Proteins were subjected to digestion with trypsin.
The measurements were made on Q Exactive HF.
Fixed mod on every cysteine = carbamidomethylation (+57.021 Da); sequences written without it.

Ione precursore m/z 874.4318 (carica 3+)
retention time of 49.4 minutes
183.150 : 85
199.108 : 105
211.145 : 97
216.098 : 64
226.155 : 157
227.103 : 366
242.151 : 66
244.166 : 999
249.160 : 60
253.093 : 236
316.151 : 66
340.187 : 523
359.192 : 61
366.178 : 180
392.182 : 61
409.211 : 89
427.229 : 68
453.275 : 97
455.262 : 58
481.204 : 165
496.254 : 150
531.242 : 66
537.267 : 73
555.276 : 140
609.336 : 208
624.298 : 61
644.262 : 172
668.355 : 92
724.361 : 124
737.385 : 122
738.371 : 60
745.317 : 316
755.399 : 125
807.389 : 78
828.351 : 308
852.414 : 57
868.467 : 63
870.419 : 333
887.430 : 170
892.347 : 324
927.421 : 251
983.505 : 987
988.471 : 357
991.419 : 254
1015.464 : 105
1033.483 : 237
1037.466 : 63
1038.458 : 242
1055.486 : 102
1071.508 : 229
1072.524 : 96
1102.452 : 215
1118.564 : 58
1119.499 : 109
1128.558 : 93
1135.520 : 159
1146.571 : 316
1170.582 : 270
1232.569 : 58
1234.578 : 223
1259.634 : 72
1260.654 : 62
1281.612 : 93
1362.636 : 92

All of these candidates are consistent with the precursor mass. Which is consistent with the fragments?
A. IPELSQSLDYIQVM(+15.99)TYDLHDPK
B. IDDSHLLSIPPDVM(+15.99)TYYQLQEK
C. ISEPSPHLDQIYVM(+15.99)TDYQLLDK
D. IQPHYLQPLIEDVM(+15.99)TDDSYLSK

Answer A: IPELSQSLDYIQVM(+15.99)TYDLHDPK. Matched b and y ion counts: 20 for A, 1 for B, 1 for C and 1 for D.

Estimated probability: 0.95
Annotated peaks: 183.150: a2 | 199.108: internal PE-28 | 211.145: b2 | 216.098: internal SQ | 226.155: y2-18 | 227.103: internal PE | 242.151: internal IQ | 244.166: y2 | 253.093: internal HD | 316.151: internal SLD | 340.187: b3 | 359.192: y3 | 366.178: internal DLH | 392.182: internal LDY | 453.275: b4 | 481.204: internal DLHD | 496.254: y4 | 555.276: internal PELSQ | 609.336: y5 | 668.355: b6 | 724.361: y6 | 737.385: b7-18 | 738.371: y12^2 | 755.399: b7 | 868.467: b8 | 887.430: y7 | 983.505: b9 | 988.471: y8 | 1071.508: y9-64 | 1128.558: b10-18 | 1135.520: y9 | 1146.571: b10 | 1170.582: y10-64 | 1234.578: y10 | 1259.634: b11 | 1362.636: y11